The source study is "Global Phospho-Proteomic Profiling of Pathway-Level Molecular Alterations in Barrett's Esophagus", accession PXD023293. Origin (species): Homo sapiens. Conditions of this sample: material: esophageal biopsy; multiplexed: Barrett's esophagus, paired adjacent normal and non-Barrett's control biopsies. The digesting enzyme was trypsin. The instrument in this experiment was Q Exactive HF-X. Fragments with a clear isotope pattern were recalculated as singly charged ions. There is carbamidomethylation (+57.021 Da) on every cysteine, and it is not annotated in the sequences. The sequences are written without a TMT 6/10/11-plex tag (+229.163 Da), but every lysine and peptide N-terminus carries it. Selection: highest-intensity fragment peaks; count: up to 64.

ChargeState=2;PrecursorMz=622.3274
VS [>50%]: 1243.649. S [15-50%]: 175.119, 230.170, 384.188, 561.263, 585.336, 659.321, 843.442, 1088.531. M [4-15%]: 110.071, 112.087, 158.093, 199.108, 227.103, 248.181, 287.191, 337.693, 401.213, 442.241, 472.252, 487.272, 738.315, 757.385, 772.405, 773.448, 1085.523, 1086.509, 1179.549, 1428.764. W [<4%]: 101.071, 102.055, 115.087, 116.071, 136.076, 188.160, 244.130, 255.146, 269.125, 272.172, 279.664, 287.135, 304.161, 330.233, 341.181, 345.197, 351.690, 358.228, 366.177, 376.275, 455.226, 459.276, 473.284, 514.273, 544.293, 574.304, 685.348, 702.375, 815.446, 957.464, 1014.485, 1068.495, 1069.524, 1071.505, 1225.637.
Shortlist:
1) GAEGDLAPER, very strong, 99%
Elemental formula: C49[13C]4H87N14[15N]O19
Monoisotopic mass: 1242.6407 Da
Mass error: -0.4 ppm
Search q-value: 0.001
Protein match: Papilin (PAPLN, O95428)
Residues: 258-267
Precursor neutral mass: 1242.640 Da
Order taken from the database: none
Peak annotations: 175.12: y1, 304.16: y2, 401.21: y3, 472.25: y4, 585.34: y5, 757.39: y7, 957.46: y9, 287.19: b1, 358.23: b2, 487.27: b3, 544.29: b4, 659.32: b5, 772.41: b6, 843.44: b7, 158.09: y1-NH3, 287.14: y2-NH3, 384.19: y3-NH3, 455.23: y4-NH3, 330.23: a2, 459.28: a3, 815.45: a7, 1243.65: prec, 102.06: immonium E, 112.09: immonium R-NH3, 230.17: whole tag